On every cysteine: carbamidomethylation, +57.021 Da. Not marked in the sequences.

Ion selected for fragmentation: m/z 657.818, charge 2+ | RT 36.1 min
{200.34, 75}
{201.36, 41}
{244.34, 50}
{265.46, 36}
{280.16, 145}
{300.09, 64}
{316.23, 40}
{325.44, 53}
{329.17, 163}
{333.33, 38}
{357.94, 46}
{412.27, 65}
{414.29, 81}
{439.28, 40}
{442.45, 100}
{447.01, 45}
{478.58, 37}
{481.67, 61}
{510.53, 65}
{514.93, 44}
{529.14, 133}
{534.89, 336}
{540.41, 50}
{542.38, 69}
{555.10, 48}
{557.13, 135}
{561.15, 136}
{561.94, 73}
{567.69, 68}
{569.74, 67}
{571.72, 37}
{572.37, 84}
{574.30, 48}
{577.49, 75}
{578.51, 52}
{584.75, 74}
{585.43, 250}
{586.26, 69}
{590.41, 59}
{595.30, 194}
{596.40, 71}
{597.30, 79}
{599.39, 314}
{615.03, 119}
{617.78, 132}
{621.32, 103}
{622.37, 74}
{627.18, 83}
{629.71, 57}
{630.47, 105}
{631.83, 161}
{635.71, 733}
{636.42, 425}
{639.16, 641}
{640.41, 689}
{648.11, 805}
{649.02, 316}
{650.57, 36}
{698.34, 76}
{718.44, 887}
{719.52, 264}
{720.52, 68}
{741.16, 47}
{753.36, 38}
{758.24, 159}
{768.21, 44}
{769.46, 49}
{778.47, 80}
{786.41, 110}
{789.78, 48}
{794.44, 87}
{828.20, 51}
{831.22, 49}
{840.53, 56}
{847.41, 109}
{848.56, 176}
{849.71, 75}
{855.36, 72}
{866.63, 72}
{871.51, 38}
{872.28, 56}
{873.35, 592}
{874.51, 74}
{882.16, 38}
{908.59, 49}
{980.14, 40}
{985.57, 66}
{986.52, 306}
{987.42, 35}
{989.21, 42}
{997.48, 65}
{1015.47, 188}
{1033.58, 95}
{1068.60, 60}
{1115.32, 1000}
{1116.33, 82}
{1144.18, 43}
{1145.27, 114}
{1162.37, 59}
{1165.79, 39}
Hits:
1. AQEIDQTNDFK[Label:13C(6)], probability 0.99
Mods: a heavy SILAC label on K11
Calculated mass: 1313.6195 Da
Explained intensity: 25%
Cleavages seen: 8 of 10
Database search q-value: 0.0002
Protein match: Isovaleryl-CoA dehydrogenase, mitochondrial (Ivd, Q9JHI5)
Precursor neutral mass: 1313.621 Da
Order not fixed by the main ion series: A1-Q2, N8-D9
Peak assignments: y(2) at 300.09, b(3) at 329.17, a(4) at 414.29, y(4) at 529.14, b(5) at 557.13, y(5) at 630.47, y(6) at 758.24, b(7)-H2O at 768.21, b(7) at 786.41, y(7)-H2O at 855.36, y(7) at 873.35, y(7) iso1 at 874.51, y(8) at 986.52, b(9)-H2O at 997.48, b(9) at 1015.47, y(9) at 1115.32, y(9) iso1 at 1116.33, b(10)-NH3 at 1145.27, b(10) at 1162.37

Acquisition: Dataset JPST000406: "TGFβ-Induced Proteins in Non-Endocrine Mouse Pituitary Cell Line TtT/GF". Species: Mus musculus. Sample details: strain: TtT/GF; material: cultured cells; silac mix: vehicle (light) and SB431542 TGFβ receptor I inhibitor (heavy); fraction: fraction 2. enzyme=trypsin. Acquisition was done on LTQ Orbitrap. Low-resolution MS/MS; allow 0.5 m/z on fragment masses.